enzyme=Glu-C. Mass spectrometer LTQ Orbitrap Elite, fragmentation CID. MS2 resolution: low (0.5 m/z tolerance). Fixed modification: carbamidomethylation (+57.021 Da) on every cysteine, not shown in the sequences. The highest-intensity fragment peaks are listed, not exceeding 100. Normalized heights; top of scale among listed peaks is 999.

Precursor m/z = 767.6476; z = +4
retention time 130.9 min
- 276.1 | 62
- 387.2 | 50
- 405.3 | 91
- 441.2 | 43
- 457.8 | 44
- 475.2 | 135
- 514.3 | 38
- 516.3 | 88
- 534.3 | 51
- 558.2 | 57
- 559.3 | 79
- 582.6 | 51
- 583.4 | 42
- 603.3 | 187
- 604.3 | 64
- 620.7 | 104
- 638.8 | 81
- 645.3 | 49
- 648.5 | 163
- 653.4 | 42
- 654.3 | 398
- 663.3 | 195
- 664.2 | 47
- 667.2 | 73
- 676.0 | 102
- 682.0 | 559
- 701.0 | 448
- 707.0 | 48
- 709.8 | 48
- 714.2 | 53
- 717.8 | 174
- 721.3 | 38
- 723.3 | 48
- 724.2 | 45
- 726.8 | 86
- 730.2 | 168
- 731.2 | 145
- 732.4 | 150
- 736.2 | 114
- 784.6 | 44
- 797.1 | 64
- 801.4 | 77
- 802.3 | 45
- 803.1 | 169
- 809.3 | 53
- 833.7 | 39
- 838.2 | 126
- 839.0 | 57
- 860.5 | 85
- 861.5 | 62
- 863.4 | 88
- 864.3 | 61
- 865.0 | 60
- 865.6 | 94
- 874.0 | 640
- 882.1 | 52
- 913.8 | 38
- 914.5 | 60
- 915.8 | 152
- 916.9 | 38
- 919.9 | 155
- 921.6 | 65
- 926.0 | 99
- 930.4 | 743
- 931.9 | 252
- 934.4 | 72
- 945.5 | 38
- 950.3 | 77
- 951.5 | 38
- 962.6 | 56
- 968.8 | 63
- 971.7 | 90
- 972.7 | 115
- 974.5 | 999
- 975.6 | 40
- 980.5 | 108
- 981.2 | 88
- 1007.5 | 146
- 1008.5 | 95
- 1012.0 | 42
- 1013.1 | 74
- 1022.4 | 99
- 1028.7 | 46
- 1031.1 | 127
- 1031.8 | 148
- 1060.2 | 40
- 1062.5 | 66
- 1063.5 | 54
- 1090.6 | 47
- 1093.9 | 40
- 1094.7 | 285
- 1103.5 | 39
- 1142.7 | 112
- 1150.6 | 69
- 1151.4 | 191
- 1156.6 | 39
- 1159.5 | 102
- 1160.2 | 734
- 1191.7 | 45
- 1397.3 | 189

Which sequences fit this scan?
(+42.01)-SSNKVTAAIIDYLKQAITTGSISEEEKE
Probability: 99%
Not ruled out: none

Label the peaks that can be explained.
276.1 → y2
405.3 → y3
534.3 → y4
663.3 → y5
863.4 → y7
950.3 → y8
1007.5 → y9
882.1 → y16++
558.2 → b5
801.4 → b8
914.5 → b9
1142.7 → b11
838.2 → b15++
930.4 → b17++
620.7 → b17+++
654.3 → b18+++
1031.1 → b19++
1159.5 → b22++
974.5 → b27+++
387.2 → y3-H2O
645.3 → y5-H2O
732.4 → y6-H2O
1090.6 → y10-H2O
441.2 → b4-H2O
971.7 → b18-H2O++
516.3 → y4-H2O or b14+++
980.5 → b18++ or y27+++
664.2 → y5 isotope
802.3 → b8 isotope
864.3 → y7 isotope
951.5 → y8 isotope
1008.5 → y9 isotope